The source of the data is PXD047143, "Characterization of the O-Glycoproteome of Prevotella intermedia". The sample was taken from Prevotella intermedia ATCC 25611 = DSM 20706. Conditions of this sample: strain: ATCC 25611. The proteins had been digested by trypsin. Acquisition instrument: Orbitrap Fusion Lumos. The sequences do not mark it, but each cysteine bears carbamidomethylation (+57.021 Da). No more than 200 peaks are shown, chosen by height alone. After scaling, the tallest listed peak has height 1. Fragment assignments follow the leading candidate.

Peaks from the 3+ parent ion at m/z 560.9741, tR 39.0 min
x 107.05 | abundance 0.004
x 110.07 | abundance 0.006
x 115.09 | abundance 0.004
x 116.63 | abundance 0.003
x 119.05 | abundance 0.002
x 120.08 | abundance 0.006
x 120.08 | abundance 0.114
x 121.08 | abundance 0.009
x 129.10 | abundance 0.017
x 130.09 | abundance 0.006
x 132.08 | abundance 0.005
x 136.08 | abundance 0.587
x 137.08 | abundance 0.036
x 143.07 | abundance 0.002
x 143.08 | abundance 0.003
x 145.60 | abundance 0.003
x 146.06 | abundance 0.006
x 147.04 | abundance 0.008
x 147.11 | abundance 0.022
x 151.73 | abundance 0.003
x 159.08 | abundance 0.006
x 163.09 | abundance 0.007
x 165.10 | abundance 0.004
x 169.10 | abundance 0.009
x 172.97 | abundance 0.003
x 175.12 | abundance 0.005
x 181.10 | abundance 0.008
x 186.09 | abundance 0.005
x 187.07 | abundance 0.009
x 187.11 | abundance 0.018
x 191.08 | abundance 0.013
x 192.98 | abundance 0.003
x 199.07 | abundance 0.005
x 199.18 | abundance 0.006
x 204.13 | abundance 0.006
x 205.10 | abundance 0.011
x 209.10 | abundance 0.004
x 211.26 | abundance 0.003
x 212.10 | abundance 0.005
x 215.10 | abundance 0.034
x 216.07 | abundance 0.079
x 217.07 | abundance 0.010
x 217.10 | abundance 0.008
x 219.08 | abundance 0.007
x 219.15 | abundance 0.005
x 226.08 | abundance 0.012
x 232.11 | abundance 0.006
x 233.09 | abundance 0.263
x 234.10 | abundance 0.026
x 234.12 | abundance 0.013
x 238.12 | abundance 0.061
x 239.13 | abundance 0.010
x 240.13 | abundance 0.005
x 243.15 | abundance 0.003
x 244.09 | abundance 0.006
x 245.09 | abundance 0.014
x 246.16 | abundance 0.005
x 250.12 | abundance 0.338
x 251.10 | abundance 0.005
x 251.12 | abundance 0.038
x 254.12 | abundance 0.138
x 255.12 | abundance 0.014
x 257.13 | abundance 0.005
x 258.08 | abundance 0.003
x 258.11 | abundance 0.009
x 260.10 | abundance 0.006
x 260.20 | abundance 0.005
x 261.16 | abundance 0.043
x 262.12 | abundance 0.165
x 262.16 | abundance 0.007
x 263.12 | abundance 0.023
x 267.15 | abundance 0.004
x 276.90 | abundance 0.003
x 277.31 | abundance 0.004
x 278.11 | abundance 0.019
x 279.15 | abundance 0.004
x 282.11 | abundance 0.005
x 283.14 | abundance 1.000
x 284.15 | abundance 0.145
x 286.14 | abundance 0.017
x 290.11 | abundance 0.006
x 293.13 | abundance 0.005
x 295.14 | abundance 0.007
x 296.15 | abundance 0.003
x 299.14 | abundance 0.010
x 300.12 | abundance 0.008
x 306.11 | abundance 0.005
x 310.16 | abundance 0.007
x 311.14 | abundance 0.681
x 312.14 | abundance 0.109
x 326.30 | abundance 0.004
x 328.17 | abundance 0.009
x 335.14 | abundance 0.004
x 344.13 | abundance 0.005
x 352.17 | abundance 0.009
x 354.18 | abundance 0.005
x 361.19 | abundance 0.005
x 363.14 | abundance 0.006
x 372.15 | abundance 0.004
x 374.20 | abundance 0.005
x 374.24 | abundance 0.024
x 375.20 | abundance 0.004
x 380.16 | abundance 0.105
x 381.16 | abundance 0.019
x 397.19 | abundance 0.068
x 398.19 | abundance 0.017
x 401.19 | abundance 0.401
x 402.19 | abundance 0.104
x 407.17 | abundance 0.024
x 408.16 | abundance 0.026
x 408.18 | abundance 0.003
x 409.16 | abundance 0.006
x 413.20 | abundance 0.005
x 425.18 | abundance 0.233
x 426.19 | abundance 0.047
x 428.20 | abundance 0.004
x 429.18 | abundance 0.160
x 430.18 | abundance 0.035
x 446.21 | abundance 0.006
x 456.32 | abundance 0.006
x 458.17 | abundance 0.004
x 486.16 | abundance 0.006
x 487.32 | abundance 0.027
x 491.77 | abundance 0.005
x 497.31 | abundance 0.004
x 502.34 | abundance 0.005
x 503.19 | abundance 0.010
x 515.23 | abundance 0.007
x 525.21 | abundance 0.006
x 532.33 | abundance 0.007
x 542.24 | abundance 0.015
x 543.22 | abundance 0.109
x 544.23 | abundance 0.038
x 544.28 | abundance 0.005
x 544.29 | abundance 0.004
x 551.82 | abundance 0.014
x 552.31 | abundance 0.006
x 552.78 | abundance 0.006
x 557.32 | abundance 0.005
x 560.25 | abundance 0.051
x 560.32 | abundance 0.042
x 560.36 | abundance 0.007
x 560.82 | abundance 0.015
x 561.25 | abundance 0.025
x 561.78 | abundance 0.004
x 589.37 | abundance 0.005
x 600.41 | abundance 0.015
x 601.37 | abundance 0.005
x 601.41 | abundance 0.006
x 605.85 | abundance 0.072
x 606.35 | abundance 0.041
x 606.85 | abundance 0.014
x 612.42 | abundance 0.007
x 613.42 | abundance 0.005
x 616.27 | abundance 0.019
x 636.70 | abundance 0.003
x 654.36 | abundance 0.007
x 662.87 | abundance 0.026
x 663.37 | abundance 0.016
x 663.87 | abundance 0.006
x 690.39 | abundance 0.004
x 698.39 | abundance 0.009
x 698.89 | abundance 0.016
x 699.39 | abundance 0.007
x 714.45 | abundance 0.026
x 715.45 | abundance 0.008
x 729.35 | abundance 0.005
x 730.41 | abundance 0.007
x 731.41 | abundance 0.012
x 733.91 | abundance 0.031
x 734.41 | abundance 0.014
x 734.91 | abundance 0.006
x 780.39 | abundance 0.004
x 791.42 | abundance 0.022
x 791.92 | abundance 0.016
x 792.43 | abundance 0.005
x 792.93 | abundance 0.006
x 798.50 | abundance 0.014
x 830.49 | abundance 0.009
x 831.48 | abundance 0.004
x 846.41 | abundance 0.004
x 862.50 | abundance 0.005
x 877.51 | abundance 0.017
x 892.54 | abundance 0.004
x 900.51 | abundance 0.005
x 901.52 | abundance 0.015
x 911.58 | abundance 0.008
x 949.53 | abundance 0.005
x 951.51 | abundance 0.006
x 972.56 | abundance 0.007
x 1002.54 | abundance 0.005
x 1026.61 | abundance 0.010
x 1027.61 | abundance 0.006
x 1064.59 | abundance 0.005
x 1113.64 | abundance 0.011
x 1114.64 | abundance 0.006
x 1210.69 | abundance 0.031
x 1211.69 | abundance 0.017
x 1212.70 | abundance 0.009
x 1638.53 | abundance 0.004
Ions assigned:
129.10	y1-H2O
130.09	y1-NH3
147.11	y1
187.11	a2
215.10	b2
260.20	y2
286.14	b3
456.32	y4
557.32	y9++
605.85	y10++
606.35	y10++ M+1
606.85	y10++ M+2
612.42	y5
613.42	y5 M+1
654.36	y11-NH3++
662.87	y11++
663.37	y11++ M+1
663.87	y11++ M+2
698.39	y12++
733.91	y13++
734.41	y13++ M+1
734.91	y13++ M+2
791.42	y14++
791.92	y14++ M+1
792.43	y14++ M+2
792.93	y14++ M+3
798.50	y6
911.58	y7
1026.61	y8
1027.61	y8 M+1
1113.64	y9
1114.64	y9 M+1
1210.69	y10
1211.69	y10 M+1
1212.70	y10 M+2
Best match: VDAANPSDLWRPVIK
ID confidence: fairly confident, 90%
Lower-ranked matches: none close
Modified residues: none
Formula: C76H121N21O22
Theoretical neutral mass: 1679.8995 Da
Error: +0.6 ppm
Explained intensity: 8%
Bond coverage: 13 of 14
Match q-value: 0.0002
Observed mass: 1679.900 Da
Residues whose order the peaks leave open: P12-V13